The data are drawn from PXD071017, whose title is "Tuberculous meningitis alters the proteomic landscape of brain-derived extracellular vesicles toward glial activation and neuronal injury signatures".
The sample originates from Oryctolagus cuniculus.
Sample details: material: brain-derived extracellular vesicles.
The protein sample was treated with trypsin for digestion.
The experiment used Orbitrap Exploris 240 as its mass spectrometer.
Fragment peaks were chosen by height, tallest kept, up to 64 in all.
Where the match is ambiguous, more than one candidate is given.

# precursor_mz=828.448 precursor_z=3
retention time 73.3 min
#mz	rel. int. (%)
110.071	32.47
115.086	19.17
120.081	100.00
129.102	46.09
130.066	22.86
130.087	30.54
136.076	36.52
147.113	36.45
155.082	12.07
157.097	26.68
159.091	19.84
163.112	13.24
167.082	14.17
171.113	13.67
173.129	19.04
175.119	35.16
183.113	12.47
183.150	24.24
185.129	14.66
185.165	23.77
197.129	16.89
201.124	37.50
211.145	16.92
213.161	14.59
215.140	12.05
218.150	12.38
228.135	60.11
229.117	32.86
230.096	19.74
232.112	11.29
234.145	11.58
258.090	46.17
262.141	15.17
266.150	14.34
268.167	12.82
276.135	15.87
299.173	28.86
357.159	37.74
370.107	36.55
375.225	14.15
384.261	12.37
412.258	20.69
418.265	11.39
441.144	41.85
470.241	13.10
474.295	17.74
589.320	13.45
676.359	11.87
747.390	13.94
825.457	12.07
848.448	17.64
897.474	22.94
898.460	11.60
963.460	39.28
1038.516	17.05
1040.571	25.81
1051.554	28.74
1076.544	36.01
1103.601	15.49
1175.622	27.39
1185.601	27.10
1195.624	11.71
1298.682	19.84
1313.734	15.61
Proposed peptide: GVAALTTDPAVQAIVLDTASDVLDK
ID confidence: confident
Lower-ranked matches: -
Molecular formula: C108H183N27O39; Intensity explained: 34%; Taxon: Oryctolagus cuniculus; Neutral mass: 2482.322 Da
Ions assigned:
| m/z | ion |
|---|---|
| 129.102 | a2 |
| 130.087 | y1-NH3 |
| 147.113 | y1 |
| 157.097 | b2 |
| 228.135 | b3 |
| 262.141 | y2 |
| 268.167 | PAV internal |
| 299.173 | b4 |
| 375.225 | y3 |
| 384.261 | a5 |
| 412.258 | b5 |
| 474.295 | y4 |
| 589.320 | y5 |
| 676.359 | y6 |
| 747.390 | y7 |
| 848.448 | y8 |
| 897.474 | b10 |
| 963.460 | y9 |
| 1076.544 | y10 |
| 1175.622 | y11 |
| 1195.624 | b13 |